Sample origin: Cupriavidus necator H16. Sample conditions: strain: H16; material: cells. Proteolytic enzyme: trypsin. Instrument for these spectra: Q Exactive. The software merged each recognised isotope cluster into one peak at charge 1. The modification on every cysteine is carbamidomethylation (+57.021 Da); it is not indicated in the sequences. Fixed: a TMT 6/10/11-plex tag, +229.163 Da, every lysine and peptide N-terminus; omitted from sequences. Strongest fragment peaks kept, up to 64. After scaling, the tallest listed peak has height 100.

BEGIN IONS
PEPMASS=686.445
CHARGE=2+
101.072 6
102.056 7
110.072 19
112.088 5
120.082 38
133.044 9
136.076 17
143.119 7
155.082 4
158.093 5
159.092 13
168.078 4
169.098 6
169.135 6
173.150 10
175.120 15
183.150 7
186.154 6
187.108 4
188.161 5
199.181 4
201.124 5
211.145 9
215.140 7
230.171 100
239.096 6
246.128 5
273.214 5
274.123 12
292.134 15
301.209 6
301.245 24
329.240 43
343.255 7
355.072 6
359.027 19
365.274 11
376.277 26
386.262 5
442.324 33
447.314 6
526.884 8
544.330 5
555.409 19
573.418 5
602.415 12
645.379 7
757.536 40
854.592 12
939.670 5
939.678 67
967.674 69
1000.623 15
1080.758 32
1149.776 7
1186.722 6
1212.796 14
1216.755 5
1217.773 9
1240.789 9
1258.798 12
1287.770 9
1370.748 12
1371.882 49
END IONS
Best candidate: VKAPILCL (almost certain)
PTMs: only the fixed ones
Chemical formula: C58[13C]8H116N12[15N]2O14S
Intensity explained: 51%
Bonds covered: 6 of 7
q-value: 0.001
Organism: Cupriavidus necator
Observed mass: 1370.875 Da
Termini: one end was not made by the enzyme
Residues whose order the peaks leave open: K2-A3
Identified fragments:
imm C(cam): 133.044
whole tag: 230.171
y2-H2O: 274.123
y2: 292.134
a1: 301.245
b1: 329.240
b3: 757.536
b4: 854.592
a5: 939.678
b5: 967.674
b6: 1080.758
a7: 1212.796
b7: 1240.789
precursor: 1371.882